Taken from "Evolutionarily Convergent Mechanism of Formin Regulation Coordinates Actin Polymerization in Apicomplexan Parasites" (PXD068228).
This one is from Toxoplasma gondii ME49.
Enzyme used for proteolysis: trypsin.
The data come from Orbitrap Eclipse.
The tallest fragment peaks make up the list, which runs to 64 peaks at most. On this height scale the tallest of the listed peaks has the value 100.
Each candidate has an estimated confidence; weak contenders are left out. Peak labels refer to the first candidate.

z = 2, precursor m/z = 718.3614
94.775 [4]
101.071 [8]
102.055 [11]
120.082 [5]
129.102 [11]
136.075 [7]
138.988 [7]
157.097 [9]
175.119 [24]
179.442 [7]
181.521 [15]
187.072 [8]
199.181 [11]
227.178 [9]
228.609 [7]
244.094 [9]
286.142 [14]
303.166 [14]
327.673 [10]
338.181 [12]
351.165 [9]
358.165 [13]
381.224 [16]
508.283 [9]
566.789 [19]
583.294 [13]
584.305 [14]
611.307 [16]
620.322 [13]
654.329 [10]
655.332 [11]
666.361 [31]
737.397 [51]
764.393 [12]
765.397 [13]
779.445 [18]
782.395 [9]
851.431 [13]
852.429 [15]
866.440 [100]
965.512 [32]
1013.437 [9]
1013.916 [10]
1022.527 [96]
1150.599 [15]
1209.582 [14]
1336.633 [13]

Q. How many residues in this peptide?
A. 14 residues.

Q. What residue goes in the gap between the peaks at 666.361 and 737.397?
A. The match is alanine (A): gap 71.036, residue mass 71.037.

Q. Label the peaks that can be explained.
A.
imm Q	101.071
imm E	102.055
a2	129.102
imm Y	136.075
b2	157.097
y1	175.119
int(GE)	187.072
b3	286.142
y2	338.181
y4	508.283
y11-H2O^2	566.789
y6	666.361
y7	737.397
y8	866.440
y9	965.512
y10	1022.527
y11	1150.599
y13	1336.633

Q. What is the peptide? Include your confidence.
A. VGEQGVEASAGIYR
Chance of being right: 0.99

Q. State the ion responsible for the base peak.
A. m/z 866.440 is assigned as y8, that is, the last 8 residues (EASAGIYR), charge 1+.